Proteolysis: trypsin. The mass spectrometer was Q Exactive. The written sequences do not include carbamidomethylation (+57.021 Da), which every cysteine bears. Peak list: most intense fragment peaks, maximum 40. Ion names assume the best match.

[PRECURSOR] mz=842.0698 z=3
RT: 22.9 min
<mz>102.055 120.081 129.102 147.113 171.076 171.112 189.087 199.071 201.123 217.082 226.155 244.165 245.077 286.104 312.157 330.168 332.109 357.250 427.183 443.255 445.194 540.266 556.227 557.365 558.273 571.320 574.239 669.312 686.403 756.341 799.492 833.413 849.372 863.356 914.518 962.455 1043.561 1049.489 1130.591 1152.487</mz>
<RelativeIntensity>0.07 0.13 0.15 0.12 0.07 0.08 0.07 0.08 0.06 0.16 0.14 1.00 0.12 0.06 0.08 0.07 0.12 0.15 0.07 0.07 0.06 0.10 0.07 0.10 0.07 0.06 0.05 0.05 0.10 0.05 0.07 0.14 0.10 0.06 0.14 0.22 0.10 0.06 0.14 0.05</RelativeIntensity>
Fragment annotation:
  147.113 y1 +K
  244.165 y2 +P
  357.250 y3 +I
  557.365 y5 +SL
  686.403 y6 +E
  799.492 y7 +I
  914.518 y8 +D
  1043.561 y9 +E
  1130.591 y10 +S
  171.112 b2 +IG
  571.320 b6
  833.413 b8 +DF
  962.455 b9 +E
  1049.489 b10 +S
  863.356 b16++
  129.102 y1-H2O
  226.155 y2-H2O
  171.076 int. ST-H2O
  189.087 int. ST
  199.071 int. ES-H2O
  201.123 int. SL
  217.082 int. ES
  245.077 int. DE
  312.157 int. IES-H2O
  330.168 int. IES
  332.109 int. DES
  445.194 int. SEDI
  102.055 E immonium
  120.081 F immonium
Shortlist:
1. IGGSKQDFESTDESEDIESLIPK: 99%
PTMs: none
Molecular formula: C107H170N26O44
Monoisotopic mass: 2523.1864 Da
Error: +0.5 ppm
Matched intensity: 84%
Precursor neutral mass: 2523.188 Da